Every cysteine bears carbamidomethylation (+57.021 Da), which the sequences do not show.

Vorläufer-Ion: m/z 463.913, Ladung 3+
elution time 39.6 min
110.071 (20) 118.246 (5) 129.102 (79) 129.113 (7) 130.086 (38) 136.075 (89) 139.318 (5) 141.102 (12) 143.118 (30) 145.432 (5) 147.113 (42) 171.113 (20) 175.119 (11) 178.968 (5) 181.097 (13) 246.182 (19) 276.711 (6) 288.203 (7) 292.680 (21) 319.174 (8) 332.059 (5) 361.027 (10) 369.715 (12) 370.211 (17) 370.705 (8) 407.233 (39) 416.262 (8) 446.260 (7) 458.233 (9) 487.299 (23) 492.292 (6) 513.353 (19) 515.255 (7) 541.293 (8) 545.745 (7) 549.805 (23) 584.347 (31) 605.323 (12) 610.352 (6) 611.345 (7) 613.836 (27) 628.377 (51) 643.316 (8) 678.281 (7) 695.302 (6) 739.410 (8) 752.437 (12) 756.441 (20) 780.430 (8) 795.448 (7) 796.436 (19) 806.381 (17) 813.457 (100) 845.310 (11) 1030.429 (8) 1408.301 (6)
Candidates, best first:
1) YQDRDKPAQIR - 0.99
Theoretical neutral mass: 1388.7161 Da
Backbone bonds with an ion: 9 of 10
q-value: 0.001
Source protein: T-complex protein 1 subunit delta (Cct4, P80315)
Taxon: Mus musculus
Measured neutral mass: 1388.717 Da
Order not fixed by the main ion series: R4-D5
Peak assignments:
mz,ion
129.113,immonium R
136.075,immonium Y
175.119,y1
288.203,y2
292.680,y5^2+
416.262,y3
458.233,precursor-17^3+
487.299,y4
492.292,y8^2+
515.255,int. DRDK
541.293,y9-17^2+
549.805,y9^2+
584.347,y5
605.323,y10-17^2+
613.836,y10^2+
678.281,b5
806.381,b6

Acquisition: The peptides result from digestion with trypsin. Fragmentation method: HCD.